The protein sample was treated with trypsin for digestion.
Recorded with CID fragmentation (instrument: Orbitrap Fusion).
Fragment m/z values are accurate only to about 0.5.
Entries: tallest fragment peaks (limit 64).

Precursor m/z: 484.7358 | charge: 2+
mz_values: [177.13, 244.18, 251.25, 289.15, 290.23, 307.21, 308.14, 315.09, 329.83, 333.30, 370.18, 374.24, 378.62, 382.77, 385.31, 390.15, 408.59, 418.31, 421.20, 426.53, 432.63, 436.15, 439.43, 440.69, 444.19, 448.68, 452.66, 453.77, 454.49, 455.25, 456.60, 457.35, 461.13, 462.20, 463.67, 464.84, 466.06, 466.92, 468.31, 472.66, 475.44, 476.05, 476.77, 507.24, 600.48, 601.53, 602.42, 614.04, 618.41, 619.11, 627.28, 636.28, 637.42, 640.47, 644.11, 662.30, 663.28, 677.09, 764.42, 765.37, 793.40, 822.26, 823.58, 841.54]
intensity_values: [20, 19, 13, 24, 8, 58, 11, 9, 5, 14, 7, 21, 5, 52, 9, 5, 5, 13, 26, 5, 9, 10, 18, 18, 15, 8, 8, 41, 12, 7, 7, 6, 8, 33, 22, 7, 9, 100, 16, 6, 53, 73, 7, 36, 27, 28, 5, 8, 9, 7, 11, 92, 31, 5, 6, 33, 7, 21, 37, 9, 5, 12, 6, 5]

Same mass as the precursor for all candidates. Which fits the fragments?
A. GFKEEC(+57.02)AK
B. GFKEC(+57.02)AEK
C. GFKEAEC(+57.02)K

It's C: GFKEAEC(+57.02)K.

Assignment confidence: firm, 99%
Fragment ions: 307.21 [y2], 436.15 [y3], 507.24 [y4], 636.28 [y5], 764.42 [y6], 382.77 [y6^2], 333.30 [b3], 462.20 [b4], 662.30 [b6], 822.26 [b7], 289.15 [y2-H2O], 444.19 [b4-H2O], 177.13 [a2], 476.05 [parent-H2O^2], 637.42 [y5 13C], 663.28 [b6 13C], 765.37 [y6 13C]